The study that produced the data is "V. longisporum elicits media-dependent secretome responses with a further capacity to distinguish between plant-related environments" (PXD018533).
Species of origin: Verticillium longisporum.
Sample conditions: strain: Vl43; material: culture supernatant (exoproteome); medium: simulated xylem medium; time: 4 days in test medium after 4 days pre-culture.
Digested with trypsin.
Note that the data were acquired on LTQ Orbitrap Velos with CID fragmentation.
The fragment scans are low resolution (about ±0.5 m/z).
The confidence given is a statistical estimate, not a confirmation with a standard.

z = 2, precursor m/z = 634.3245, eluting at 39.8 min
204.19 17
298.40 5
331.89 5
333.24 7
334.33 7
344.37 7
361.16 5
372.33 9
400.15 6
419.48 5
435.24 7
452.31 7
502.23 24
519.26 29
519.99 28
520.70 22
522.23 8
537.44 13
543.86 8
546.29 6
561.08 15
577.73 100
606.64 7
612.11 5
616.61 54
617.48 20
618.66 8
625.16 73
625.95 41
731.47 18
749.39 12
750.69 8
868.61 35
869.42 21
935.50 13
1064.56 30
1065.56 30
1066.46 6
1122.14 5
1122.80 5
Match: GGN[Deamidated]GIHVLWEGK (prob. 0.90)
Molecular formula: C57H86N16O17
Explained intensity: 60%
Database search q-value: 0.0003
Measured neutral mass: 1266.634 Da
Fragment annotation:
* 204.19 = y2
* 333.24 = y3
* 372.33 = a5
* 400.15 = b5
* 502.23 = y4-NH3
* 519.26 = y4
* 519.99 = y9++
* 537.44 = b6
* 577.73 = y10++
* 625.16 = precursor-H2O++
* 731.47 = y6
* 749.39 = b8
* 868.61 = y7
* 869.42 = y7 isotope
* 935.50 = b9
* 1064.56 = b10